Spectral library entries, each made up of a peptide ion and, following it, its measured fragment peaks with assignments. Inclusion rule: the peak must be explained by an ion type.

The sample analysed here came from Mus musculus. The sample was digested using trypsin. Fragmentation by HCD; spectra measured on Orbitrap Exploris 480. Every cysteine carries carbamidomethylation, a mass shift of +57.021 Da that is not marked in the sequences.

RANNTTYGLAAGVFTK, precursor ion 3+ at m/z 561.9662
(120.081) 716 "imm(F)"
(129.102) 194 "y1-18"
(136.076) 1000 "imm(Y)"
(147.114) 74 "y1"
(242.151) 84 "internal GLA"
(248.162) 97 "y2"
(270.137) 105 "b5-18^2+"
(320.661) 106 "b6-18^2+"
(395.229) 205 "y3"
(456.233) 95 "b4"
(539.271) 89 "b5-18"
(551.320) 227 "y5"
(557.278) 96 "b5"
(622.356) 288 "y6"
(640.318) 245 "b6-18"
(658.328) 280 "b6"
(693.393) 365 "y7"
(793.398) 77 "a7"
(821.400) 73 "b7"
(863.508) 213 "y9"
(878.413) 578 "b8"
(991.499) 89 "b9"
(1026.558) 101 "y10"
Match probability: 0.99

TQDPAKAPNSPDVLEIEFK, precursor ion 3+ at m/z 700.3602
(120.081) 242 "imm(F)"
(129.103) 734 "y1-18"
(130.087) 104 "y1-17"
(147.113) 187 "y1"
(185.092) 147 "internal SP"
(200.139) 166 "internal AK"
(202.119) 110 "a2"
(212.103) 263 "b2-18"
(213.087) 432 "b2-17"
(230.114) 954 "b2"
(243.133) 104 "internal LE"
(244.093) 200 "internal QD"
(284.124) 191 "internal DPA"
(294.181) 465 "y2"
(297.192) 287 "internal PAK"
(312.155) 134 "internal PDV"
(328.114) 191 "b3-17"
(345.141) 550 "b3"
(368.230) 508 "internal PAKA"
(405.214) 155 "b8^2+"
(412.219) 215 "internal DPAK"
(423.225) 191 "y3"
(536.310) 288 "y4"
(545.295) 244 "y9^2+"
(554.283) 167 "b11^2+"
(641.319) 97 "b6"
(665.351) 356 "y5"
(694.356) 220 "y12^2+"
(712.364) 216 "b7"
(778.437) 499 "y6"
(793.926) 138 "y14^2+"
(877.508) 318 "y7"
(877.972) 390 "y16^2+"
(878.477) 535 "y16^2+ isotope"
(923.463) 132 "b9"
(935.487) 124 "y17^2+"
(992.527) 321 "y8"
(1089.584) 630 "y9"
(1176.616) 178 "y10"
(1290.657) 104 "y11"
(1387.716) 1000 "y12"
(1458.754) 297 "y13"
Match probability: 0.99